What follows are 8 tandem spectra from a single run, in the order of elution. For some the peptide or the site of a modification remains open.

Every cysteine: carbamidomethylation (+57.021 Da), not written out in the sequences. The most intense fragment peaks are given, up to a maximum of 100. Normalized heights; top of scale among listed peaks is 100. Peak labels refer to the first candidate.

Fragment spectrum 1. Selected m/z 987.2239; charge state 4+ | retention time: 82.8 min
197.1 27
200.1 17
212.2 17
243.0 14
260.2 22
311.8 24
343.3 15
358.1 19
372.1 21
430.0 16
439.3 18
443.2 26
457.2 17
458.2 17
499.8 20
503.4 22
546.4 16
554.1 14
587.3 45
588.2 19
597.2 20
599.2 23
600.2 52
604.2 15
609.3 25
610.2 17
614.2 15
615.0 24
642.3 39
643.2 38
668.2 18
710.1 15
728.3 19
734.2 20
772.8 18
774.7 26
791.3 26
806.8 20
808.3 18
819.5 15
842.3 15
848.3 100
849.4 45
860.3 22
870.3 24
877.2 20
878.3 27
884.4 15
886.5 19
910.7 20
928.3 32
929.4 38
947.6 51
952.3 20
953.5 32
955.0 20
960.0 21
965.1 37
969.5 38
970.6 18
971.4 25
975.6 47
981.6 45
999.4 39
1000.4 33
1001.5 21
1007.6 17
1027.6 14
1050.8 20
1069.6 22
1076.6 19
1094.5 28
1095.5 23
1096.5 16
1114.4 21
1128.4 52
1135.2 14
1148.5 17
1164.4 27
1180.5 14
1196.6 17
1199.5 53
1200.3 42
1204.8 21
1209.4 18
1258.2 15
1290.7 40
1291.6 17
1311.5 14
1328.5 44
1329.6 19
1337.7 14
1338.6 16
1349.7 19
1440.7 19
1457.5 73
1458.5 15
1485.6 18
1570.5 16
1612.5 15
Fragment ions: 260.2 is y(2) +LK | 587.3 is y(5) +PDD | 734.2 is y(6) +F | 791.3 is y(7) +G | 848.3 is y(8) +G | 947.6 is y(9) +V | 1094.5 is y(10) +F | 1290.7 is y(12) +PV | 1338.6 is y(26)²⁺ | 457.2 is b(4) | 728.3 is b(7) +VDG | 842.3 is b(8) +N | 1069.6 is b(10) +QV | 975.6 is b(19)²⁺ | 1328.5 is b(26)²⁺ | 358.1 is y(3)-NH3 | 439.3 is b(4)-H2O | 953.5 is b(9)-NH3 | 1180.5 is b(11)-H2O | 1204.8 is b(24)-H2O²⁺ | 588.2 is y(5)+i | 849.4 is y(8)+i | 1095.5 is y(10)+i | 1291.6 is y(12)+i
Peptide call: IELTVDGNQVEAQSPNPASTSADTNDPVFVGGFPDDLK picked at isotope +1, 0.75

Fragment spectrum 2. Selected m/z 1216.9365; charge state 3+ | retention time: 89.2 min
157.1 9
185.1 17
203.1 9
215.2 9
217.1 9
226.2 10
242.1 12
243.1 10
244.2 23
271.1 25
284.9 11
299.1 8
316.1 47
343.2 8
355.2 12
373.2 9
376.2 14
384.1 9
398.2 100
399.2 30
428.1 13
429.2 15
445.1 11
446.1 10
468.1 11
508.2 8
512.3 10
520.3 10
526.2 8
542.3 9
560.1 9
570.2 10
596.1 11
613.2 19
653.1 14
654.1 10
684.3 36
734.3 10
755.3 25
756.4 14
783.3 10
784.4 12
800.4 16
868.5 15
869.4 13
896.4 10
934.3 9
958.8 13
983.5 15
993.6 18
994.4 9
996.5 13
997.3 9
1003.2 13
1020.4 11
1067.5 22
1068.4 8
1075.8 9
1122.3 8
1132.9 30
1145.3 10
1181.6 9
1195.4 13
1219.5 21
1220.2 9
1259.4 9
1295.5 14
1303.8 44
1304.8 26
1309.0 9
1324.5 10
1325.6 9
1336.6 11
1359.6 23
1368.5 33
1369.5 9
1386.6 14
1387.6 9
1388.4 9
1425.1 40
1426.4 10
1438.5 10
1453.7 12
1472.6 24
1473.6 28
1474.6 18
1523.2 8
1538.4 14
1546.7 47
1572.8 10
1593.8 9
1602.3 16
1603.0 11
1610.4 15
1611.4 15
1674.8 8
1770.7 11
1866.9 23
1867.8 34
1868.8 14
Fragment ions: 244.2 is y(2) +PK | 398.2 is y(4) +PG | 526.2 is y(5) +Q | 613.2 is y(6) +S | 684.3 is y(7) +A | 755.3 is y(8) +A | 868.5 is y(9) +L | 996.5 is y(10) +Q | 1067.5 is y(11) +A | 1324.5 is y(13) +EQ | 1453.7 is y(14) +E | 1770.7 is y(17) +MN[Deamidated]A | 1867.8 is y(18) +P | 934.3 is y(18)²⁺ | 1003.2 is y(19)²⁺ +H | 1132.9 is y(21)²⁺ +IF | 1303.8 is y(25)²⁺ | 1368.5 is y(26)²⁺ +E | 1425.1 is y(27)²⁺ +L | 1546.7 is y(29)²⁺ +NE | 185.1 is b(2) +LA | 316.1 is b(3) +M | 429.2 is b(4) +L | 800.4 is b(7) +QNE | 1674.8 is b(31)²⁺ | 226.2 is y(2)-H2O | 508.2 is y(5)-H2O | 783.3 is b(7)-NH3 | 896.4 is b(8)-NH3 | 157.1 is a(2) | 1195.4 is y(12) or b(11)-NH3 | 399.2 is y(4)+i | 756.4 is y(8)+i | 997.3 is y(10)+i | 1068.4 is y(11)+i | 1325.6 is y(13)+i | 1868.8 is y(18)+i
Peptide call: LAMLQNELEGLGDIFHPMN[Deamidated]AEEQAQLAASQPGPK, 0.80 or LAMLQNELEGLGDIFHPMNAEEQAQLAASQPGPK picked at isotope +1, 0.05

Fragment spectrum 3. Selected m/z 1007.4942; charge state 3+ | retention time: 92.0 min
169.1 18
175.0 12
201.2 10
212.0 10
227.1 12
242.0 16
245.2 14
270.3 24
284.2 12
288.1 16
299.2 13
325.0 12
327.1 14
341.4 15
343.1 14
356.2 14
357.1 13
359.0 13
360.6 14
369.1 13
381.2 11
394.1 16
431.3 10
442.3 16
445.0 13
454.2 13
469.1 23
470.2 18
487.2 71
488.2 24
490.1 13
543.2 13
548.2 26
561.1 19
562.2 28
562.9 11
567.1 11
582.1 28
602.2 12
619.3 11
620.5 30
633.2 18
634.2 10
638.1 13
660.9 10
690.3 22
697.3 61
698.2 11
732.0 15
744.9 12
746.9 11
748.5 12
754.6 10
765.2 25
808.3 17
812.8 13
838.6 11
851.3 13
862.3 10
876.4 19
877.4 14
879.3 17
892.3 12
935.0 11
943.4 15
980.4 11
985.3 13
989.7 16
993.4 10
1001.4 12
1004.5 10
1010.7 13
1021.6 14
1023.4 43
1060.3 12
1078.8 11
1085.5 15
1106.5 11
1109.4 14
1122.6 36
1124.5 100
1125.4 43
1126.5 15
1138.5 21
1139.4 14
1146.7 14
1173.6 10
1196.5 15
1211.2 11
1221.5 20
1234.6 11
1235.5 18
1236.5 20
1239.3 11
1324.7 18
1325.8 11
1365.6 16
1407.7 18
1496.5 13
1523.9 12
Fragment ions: 487.2 is y(4) | 602.2 is y(5) +D | 765.2 is y(6) +Y | 1124.5 is y(9) +PFD | 1365.6 is y(11) +LQ | 1496.5 is y(12) +M | 1085.5 is y(19)²⁺ | 212.0 is b(2) +PN | 582.1 is b(6) | 697.3 is b(7) +D | 851.3 is b(9) +PG | 1138.5 is b(12) +STV | 862.3 is y(7)-H2O | 1221.5 is b(13)-H2O | 660.9 is b(14)-H2O²⁺ | 1407.7 is b(15)-H2O | 488.2 is y(4)+i | 698.2 is b(7)+i | 1125.4 is y(9)+i | 1139.4 is b(12)+i
Peptide call: PNSGIIDPGSTVTVSVMLQPFDYDPNEK, 0.99
Modifications: none
Elemental formula: C133H206N32O46S
Theoretical neutral mass: 3019.4485 Da
Precursor mass error: +4.1 ppm
Intensity explained: 31%
Bond coverage: 11 of 27

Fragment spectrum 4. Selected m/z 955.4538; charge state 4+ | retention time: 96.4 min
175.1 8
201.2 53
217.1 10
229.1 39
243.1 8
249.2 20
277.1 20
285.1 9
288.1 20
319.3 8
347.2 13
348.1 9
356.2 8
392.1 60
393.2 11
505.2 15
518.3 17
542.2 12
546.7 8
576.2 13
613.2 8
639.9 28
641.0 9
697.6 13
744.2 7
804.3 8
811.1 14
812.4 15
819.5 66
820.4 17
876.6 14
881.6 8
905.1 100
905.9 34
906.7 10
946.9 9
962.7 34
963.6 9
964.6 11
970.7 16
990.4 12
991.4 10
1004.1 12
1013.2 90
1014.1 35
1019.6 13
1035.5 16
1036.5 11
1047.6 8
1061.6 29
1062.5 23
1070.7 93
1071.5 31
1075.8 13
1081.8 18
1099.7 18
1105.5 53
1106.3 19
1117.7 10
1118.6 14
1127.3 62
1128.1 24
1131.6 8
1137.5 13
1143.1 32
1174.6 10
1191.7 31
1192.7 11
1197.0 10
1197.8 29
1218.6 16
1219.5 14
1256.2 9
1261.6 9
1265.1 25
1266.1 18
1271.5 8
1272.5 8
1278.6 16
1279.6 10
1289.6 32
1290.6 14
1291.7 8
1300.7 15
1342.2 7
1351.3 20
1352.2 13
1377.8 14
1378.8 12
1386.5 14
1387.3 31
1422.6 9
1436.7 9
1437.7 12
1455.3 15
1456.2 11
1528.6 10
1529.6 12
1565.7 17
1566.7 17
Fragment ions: 175.1 is y(1) +R | 288.1 is y(2) +L | 1035.5 is y(8) | 518.3 is y(8)²⁺ | 1278.6 is y(10) +QD | 639.9 is y(10)²⁺ | 697.6 is y(11)²⁺ +D | 819.5 is y(13)²⁺ +PF | 876.6 is y(14)²⁺ +N | 905.1 is y(15)²⁺ +G | 962.7 is y(16)²⁺ +D | 1013.2 is y(17)²⁺ +T | 1070.7 is y(18)²⁺ +D | 1127.3 is y(19)²⁺ +L | 1191.7 is y(20)²⁺ +E | 1265.1 is y(21)²⁺ +F | 1300.7 is y(22)²⁺ +A | 1351.3 is y(23)²⁺ +T | 1386.5 is y(24)²⁺ +A | 1455.3 is y(25)²⁺ +H | 970.7 is y(25)³⁺ | 1528.6 is y(26)²⁺ +F | 1019.6 is y(26)³⁺ | 1105.5 is y(29)³⁺ +ASV | 1143.1 is y(30)³⁺ +L | 229.1 is b(2) +DL | 392.1 is b(3) +Y | 505.2 is b(4) +L | 576.2 is b(5) +A | 1117.7 is b(10) | 1218.6 is b(11) +T | 1289.6 is b(12) +A | 1436.7 is b(13) +F | 1565.7 is b(14) +E | 1342.2 is y(23)-H2O²⁺ | 744.2 is b(7)-H2O | 1271.5 is b(12)-H2O | 201.2 is a(2) | 881.6 is a(8) | 393.2 is b(3)+i | 1036.5 is y(8)+i | 1219.5 is b(11)+i | 1272.5 is b(12)-H2O+i | 1279.6 is y(10)+i | 1290.6 is b(12)+i | 1566.7 is b(14)+i
Peptide call: DLYLASVFHATAFELDTDGNPFDQDIYGREELR picked at isotope +1, 0.85
Modifications: none
Elemental formula: C171H249N43O57
Theoretical neutral mass: 3816.7907 Da
Intensity explained: 61%
Bond coverage: 23 of 32

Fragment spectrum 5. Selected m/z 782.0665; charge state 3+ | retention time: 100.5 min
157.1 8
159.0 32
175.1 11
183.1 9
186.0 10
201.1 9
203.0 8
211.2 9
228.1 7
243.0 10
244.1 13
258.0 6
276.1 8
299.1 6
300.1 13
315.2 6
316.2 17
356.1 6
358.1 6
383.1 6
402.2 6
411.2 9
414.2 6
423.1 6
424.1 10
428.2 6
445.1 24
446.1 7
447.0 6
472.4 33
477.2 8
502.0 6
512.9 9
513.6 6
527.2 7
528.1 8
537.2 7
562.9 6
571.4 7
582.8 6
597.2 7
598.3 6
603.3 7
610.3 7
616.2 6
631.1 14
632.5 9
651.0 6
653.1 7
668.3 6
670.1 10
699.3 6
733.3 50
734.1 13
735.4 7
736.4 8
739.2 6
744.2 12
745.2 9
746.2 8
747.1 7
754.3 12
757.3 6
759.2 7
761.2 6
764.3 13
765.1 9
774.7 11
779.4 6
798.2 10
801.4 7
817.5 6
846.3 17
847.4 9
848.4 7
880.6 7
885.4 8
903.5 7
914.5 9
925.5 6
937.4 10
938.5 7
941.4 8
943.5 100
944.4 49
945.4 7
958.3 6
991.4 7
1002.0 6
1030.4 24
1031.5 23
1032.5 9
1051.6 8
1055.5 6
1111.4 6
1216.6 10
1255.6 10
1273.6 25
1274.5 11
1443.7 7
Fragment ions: 276.1 is y(2) +EK | 733.3 is y(7) | 846.3 is y(8) +L | 943.5 is y(9) +P | 472.4 is y(9)²⁺ | 1030.4 is y(10) +S | 1216.6 is y(11) +W | 1273.6 is y(12) +G | 1443.7 is y(14) +GI | 203.0 is b(2) +SD | 445.1 is b(4) +LE | 631.1 is b(5) +W | 744.2 is b(6) +L | 258.0 is y(2)-H2O | 175.1 is a(2) | 316.2 is b(3) or b(5)²⁺ | 159.0 is imm. W | 446.1 is b(4)+i | 734.1 is y(7)+i | 847.4 is y(8)+i | 944.4 is y(9)+i | 1274.5 is y(12)+i
Peptide call: SDLEWLRGIGWSPLGSLEAEK picked at isotope +1, 0.90
Modifications: none
Elemental formula: C106H163N27O33
Theoretical neutral mass: 2342.1907 Da
Intensity explained: 45%
Bond coverage: 12 of 20

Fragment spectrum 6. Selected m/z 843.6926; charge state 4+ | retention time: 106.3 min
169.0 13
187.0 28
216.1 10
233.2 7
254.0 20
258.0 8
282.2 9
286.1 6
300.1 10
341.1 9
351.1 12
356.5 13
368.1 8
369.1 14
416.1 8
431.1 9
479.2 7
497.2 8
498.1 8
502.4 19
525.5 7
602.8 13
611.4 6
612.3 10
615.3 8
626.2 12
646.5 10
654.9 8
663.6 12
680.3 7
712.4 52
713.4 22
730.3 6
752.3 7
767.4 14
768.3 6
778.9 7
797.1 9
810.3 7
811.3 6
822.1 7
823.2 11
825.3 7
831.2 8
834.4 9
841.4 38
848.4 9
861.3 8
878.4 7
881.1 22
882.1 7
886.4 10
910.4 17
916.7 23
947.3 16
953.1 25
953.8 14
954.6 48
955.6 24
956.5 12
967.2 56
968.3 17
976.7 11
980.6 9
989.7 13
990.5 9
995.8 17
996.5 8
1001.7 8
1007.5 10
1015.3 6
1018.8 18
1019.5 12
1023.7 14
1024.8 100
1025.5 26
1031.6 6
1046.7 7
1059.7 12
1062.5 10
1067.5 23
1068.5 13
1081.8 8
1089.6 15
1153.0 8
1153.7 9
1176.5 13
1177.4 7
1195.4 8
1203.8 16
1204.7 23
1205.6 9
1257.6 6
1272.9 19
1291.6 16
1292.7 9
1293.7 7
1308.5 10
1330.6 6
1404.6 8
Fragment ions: 431.1 is y(4) | 216.1 is y(4)²⁺ | 502.4 is y(5) +A | 615.3 is y(6) +L | 712.4 is y(7) +P | 841.4 is y(8) +E | 954.6 is y(9) +I | 1067.5 is y(10) +L | 1204.7 is y(11) +H | 602.8 is y(11)²⁺ | 1291.6 is y(12) +S | 646.5 is y(12)²⁺ | 1404.6 is y(13) +I | 767.4 is y(14)²⁺ +E | 881.1 is y(16)²⁺ +VQ | 916.7 is y(17)²⁺ +A | 611.4 is y(17)³⁺ | 967.2 is y(18)²⁺ +T | 1023.7 is y(19)²⁺ +L | 1203.8 is y(22)²⁺ +TQM | 886.4 is y(24)³⁺ +LH | 953.1 is y(26)³⁺ +EA | 995.8 is y(27)³⁺ +Q | 1024.8 is y(28)³⁺ +S | 1062.5 is y(29)³⁺ +I | 187.0 is b(2) +EG | 300.1 is b(3) +I | 663.6 is b(12)²⁺ | 169.0 is b(2)-H2O | 282.2 is b(3)-H2O | 369.1 is b(4)-H2O | 497.2 is b(5)-H2O | 810.3 is b(8)-H2O | 1176.5 is b(11)-H2O | 1308.5 is b(12)-NH3 | 1031.6 is b(19)-H2O²⁺ | 713.4 is y(7)+i | 955.6 is y(9)+i | 1068.5 is y(10)+i | 1205.6 is y(11)+i | 1292.7 is y(12)+i
Peptide call: EGISQEALHTQMLTAVQEISHLIEPLANAAR picked at isotope +1, 0.85
Modifications: none
Elemental formula: C145H240N42O48S
Theoretical neutral mass: 3369.7351 Da
Intensity explained: 58%
Bond coverage: 21 of 30

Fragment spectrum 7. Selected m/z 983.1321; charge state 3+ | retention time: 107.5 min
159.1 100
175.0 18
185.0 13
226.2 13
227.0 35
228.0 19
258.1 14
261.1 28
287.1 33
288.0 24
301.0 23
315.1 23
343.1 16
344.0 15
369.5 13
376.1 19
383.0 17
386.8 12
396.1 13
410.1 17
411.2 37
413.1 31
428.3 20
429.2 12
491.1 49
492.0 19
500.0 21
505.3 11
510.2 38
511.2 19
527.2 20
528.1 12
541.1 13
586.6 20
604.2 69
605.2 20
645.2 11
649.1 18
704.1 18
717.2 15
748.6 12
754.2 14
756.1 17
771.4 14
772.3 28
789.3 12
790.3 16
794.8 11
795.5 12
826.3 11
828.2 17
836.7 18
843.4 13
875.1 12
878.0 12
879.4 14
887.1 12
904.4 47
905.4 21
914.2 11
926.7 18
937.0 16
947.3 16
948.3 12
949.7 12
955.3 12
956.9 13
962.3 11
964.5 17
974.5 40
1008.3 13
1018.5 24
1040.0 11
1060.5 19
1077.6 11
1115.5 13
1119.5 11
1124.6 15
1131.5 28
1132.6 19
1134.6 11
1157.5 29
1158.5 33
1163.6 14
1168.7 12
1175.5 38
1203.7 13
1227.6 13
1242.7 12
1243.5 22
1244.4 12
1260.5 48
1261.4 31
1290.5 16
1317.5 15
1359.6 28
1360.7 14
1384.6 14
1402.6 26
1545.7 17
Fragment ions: 261.1 is y(2) +NK | 376.1 is y(3) +D | 491.1 is y(4) +D | 604.2 is y(5) +L | 790.3 is y(7) +SV | 904.4 is y(8) +N | 1131.5 is y(10) +NL | 1260.5 is y(11) +E | 1359.6 is y(12) +V | 1545.7 is y(13) +W | 315.1 is b(2) +QW | 428.3 is b(3) +I | 527.2 is b(4) +V | 789.3 is b(6) +FD | 1060.5 is b(9) +GDV | 1175.5 is b(10) +D | 794.8 is b(13)²⁺ +PEW | 1243.5 is y(11)-NH3 | 410.1 is b(3)-H2O | 411.2 is b(3)-NH3 | 510.2 is b(4)-NH3 | 771.4 is b(6)-H2O | 1157.5 is b(10)-H2O | 1158.5 is b(10)-NH3 | 287.1 is a(2) | 772.3 is b(6)-NH3 or y(7)-H2O | 159.1 is imm. W | 492.0 is y(4)+i | 605.2 is y(5)+i | 905.4 is y(8)+i | 1132.6 is y(10)+i | 1244.4 is y(11)-NH3+i | 1261.4 is y(11)+i | 1360.7 is y(12)+i
Peptide call: QWIVFDGDVDPEWVENLNSVLDDNK picked at isotope +1, 0.85
Modifications: none
Elemental formula: C132H192N32O45
Theoretical neutral mass: 2945.3719 Da
Intensity explained: 49%
Bond coverage: 16 of 24

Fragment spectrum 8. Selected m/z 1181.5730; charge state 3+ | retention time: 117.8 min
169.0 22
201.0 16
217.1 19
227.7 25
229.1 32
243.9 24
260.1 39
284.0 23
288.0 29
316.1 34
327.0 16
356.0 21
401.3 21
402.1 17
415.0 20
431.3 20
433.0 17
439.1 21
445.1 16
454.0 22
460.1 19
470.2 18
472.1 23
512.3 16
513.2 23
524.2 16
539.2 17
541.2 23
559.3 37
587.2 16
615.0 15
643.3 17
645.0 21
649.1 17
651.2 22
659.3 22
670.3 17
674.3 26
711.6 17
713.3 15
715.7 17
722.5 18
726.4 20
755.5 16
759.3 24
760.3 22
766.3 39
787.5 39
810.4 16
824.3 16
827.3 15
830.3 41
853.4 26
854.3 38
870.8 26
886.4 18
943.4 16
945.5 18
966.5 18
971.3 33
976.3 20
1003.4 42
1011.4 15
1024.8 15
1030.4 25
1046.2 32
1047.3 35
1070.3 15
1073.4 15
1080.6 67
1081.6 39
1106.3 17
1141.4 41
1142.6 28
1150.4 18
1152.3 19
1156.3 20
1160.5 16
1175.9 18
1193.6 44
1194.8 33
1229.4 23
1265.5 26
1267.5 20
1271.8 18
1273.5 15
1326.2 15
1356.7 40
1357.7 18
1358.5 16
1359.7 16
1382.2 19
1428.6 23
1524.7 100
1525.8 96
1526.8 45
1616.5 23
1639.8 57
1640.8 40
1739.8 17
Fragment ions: 260.1 is y(2) +IK | 651.2 is y(5) +LYD | 766.3 is y(6) +D | 853.4 is y(7) +S | 966.5 is y(8) +L | 1080.6 is y(9) +N | 1193.6 is y(10) +L | 1356.7 is y(11) +Y | 1524.7 is y(13) +PA | 1639.8 is y(14) +D | 229.1 is b(2) +DL | 316.1 is b(3) +S | 559.3 is b(6) +GDA | 759.3 is b(8) +EA | 830.3 is b(9) +A | 945.5 is b(10) +D | 1359.7 is b(14) | 470.2 is b(5)-H2O | 541.2 is b(6)-H2O | 1141.4 is b(12)-H2O | 460.1 is a(5) | 1081.6 is y(9)+i | 1142.6 is b(12)-H2O+i | 1194.8 is y(10)+i | 1357.7 is y(11)+i | 1525.8 is y(13)+i | 1640.8 is y(14)+i
Peptide call: DLSGDAEAADTISLDISEVDPAYLNLSDLYDIK picked at isotope +1, 0.80

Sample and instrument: Derived from Homo sapiens. Sample details: material: skeletal muscle biopsy; clinical group: healthy (no neuromuscular disorder); extract: whole tissue protein lysate, tryptic digest. Protein digestion was performed with trypsin. Measured on Orbitrap Fusion Lumos (HCD). Fragments were measured at unit resolution, so match them within 0.5 m/z.